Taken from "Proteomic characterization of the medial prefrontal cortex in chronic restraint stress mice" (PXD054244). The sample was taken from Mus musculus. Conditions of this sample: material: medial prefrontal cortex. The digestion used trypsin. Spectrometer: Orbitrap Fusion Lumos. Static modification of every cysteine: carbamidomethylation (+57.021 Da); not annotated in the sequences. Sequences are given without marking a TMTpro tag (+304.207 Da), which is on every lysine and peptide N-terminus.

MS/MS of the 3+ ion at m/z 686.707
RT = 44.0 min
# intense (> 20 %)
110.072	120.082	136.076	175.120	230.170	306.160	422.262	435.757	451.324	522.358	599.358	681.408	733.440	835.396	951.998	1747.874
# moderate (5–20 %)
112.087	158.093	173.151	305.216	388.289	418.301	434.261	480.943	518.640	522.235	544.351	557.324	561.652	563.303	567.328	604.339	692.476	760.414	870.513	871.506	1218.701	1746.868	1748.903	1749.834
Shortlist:
- EELKDALESEMR 0.99
Modified residues: only the fixed ones; Formula: C75[13C]14H150N18[15N]4O30S; Monoisotopic mass: 2057.0960 Da; Explained intensity: 21%; Precursor neutral mass: 2057.099 Da; Residues the ladder does not order: L3-D5, A6-E8, S9-E10
Marked peaks: 112.087 imm(R-NH3), 158.093 y1-NH3+, 175.120 y1+, 305.216 cleaved tag, 306.160 y2+, 434.261 b1+, 522.235 y4+, 563.303 b2+, 835.396 y7+